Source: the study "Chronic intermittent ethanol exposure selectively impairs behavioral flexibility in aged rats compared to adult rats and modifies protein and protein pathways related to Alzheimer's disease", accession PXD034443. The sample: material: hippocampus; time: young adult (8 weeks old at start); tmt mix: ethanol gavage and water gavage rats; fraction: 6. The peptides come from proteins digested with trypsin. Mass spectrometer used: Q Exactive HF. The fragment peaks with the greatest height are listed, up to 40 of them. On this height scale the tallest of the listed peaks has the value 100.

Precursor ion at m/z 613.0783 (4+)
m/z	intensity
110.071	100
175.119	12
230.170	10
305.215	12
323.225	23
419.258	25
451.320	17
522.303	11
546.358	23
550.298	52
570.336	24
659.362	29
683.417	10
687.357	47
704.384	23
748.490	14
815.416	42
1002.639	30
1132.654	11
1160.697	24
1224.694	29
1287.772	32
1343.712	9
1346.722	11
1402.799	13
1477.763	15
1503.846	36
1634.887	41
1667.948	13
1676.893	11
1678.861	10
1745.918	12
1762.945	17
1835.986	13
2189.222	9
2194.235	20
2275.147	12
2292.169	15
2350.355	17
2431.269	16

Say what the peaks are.
mz,ion
110.071,H immonium
175.119,y1
305.215,tag ion
419.258,b1
522.303,a2
550.298,b2
570.336,y5
659.362,a3
687.357,b3
815.416,b4
1002.639,y6
1287.772,y9
1402.799,y10
1503.846,y11
1634.887,y12
1745.918,y13-NH3
1762.945,y13

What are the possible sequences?
(tmtpro)-NMHQMTDGLDK(tmtpro)PGQIR (near certain, 99%)

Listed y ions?
y1, y5, y6, y9, y10, y11, y12 and y13.

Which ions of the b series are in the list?
b1, b2, b3 and b4.

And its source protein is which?
Sodium- and chloride-dependent GABA transporter 1 (Slc6a1, P23978), residues 196 to 211.